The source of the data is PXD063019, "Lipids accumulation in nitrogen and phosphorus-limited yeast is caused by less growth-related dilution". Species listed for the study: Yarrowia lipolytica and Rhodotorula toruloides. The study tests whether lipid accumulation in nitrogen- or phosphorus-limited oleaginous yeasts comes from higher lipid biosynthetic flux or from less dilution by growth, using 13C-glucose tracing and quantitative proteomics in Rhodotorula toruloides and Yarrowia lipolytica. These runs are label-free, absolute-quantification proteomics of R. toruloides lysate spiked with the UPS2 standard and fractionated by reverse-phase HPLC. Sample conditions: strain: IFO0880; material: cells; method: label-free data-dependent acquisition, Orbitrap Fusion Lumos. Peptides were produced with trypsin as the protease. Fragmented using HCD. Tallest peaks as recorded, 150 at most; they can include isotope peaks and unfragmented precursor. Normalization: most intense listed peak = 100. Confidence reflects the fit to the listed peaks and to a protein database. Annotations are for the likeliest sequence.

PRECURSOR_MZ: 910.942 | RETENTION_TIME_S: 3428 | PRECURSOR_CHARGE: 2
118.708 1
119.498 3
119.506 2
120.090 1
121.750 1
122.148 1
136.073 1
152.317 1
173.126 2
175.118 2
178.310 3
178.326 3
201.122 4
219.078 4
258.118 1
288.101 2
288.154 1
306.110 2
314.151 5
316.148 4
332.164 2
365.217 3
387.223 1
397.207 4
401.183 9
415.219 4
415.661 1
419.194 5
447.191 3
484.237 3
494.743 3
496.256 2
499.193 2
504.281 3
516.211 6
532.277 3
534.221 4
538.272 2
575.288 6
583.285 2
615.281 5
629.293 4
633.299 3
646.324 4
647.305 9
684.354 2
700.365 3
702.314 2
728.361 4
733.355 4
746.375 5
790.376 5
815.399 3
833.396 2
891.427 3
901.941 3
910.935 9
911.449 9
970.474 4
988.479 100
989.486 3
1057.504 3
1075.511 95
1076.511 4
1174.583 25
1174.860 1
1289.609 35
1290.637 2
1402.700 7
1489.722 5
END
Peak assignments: y1 = 175.118 | y7 = 575.288 | y8 = 646.324 | y9 = 733.355 | y10 = 790.376 | y11 = 891.427 | y12 = 988.479 | y12 2+ = 494.743 | y13 = 1075.511 | y14 = 1174.583 | y15 = 1289.609 | y16 = 1402.700 | y17 = 1489.722 | b2 = 201.122 | b3 = 332.164 | b4 = 419.194 | b5 = 532.277 | b6 = 647.305 | b7 = 746.375 | b8 = 833.396 | y12-H2O = 970.474 | y13-H2O = 1057.504 | b3-H2O = 314.151 | b4-H2O = 401.183 | b6-H2O = 629.293 | b7-H2O = 728.361 | b8-H2O = 815.399 | a2 = 173.126 | a5 = 504.281 | precursor-H2O 2+ = 901.941 | int SM = 219.078 | int SMS-H2O = 288.101 | int SMS = 306.110 | int SLD = 316.148 | int SLDV = 415.219 | int MSLD = 447.191 | y12 isotope = 989.486 | y13 isotope = 1076.511
What it could be:
1. LSMSLDVSPTGSAGSGAGAR | 0.99
Theoretical neutral mass: 1819.8734 Da | Share of listed intensity explained: 83% | Cleavages seen: 13 of 19 | Precursor neutral mass: 1819.869 Da | Residues whose order the peaks leave open: L1-S2, G14-A19